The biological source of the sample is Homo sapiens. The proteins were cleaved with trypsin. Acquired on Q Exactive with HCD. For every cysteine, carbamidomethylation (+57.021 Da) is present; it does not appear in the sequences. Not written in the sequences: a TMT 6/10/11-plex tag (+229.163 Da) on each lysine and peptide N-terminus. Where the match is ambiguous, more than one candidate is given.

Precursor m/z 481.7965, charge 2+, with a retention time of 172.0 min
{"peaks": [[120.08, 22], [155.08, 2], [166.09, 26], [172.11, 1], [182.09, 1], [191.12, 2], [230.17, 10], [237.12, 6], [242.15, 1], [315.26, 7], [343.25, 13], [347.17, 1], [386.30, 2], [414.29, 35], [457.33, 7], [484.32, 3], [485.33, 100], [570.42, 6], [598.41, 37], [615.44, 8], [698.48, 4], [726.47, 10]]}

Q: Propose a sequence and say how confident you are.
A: {"IAALQAF": "very strong, 99%"}

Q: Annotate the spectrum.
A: b3 = 485.33 | b4 = 598.41 | b2 = 414.29 | y1 = 166.09 | immonium F = 120.08 | b1 = 343.25 | whole tag = 230.17 | b5 = 726.47 | a1 = 315.26 | a3 = 457.33 | a4 = 570.42 | y2 = 237.12 | a5 = 698.48 | a2 = 386.30 | int(LQ) = 242.15 | y3-H2O = 347.17